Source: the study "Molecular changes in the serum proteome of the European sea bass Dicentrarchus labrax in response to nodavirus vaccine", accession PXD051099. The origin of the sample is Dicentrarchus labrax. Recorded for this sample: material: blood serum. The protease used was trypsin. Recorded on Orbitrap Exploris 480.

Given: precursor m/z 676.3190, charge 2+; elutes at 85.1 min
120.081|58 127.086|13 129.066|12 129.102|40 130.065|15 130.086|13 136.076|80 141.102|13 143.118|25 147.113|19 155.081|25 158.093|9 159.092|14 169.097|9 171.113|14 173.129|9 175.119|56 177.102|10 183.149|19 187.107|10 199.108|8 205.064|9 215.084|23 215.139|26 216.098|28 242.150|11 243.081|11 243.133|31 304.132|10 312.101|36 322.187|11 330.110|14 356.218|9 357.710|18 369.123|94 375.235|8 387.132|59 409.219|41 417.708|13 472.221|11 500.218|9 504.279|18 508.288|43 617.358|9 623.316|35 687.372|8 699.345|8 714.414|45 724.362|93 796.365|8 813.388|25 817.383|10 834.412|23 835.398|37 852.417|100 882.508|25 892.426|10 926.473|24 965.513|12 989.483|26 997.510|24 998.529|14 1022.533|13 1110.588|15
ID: C[Pyro-carbamidomethyl]VSGLQTDVSFR
How sure: moderate, 75%
Observed mass: 1350.623 Da
Assignments:
120.081|58(F immonium) 127.086|13(none) 129.066|12(none) 129.102|40(none) 130.065|15(none) 130.086|13(none) 136.076|80(none) 141.102|13(none) 143.118|25(int. GL-CO) 147.113|19(none) 155.081|25(none) 158.093|9(y1-NH3) 159.092|14(none) 169.097|9(int. VS-H2O) 171.113|14(int. GL) 173.129|9(none) 175.119|56(y1) 177.102|10(none) 183.149|19(none) 187.107|10(int. VS) 199.108|8(none) 205.064|9(none) 215.084|23(a2) 215.139|26(none) 216.098|28(none) 242.150|11(int. LQ) 243.081|11(b2) 243.133|31(none) 304.132|10(none) 312.101|36(b3-H2O) 322.187|11(y2) 330.110|14(b3) 356.218|9(none) 357.710|18(none) 369.123|94(b4-H2O) 375.235|8(none) 387.132|59(b4) 409.219|41(y3) 417.708|13(y7-H2O^2) 472.221|11(a5) 500.218|9(b5) 504.279|18(none) 508.288|43(y4) 617.358|9(none) 623.316|35(y5) 687.372|8(none) 699.345|8(none) 714.414|45(none) 724.362|93(y6) 796.365|8(none) 813.388|25(none) 817.383|10(none) 834.412|23(y7-H2O) 835.398|37(y7-NH3) 852.417|100(y7) 882.508|25(none) 892.426|10(none) 926.473|24(none) 965.513|12(y8) 989.483|26(none) 997.510|24(none) 998.529|14(none) 1022.533|13(y9) 1110.588|15(none)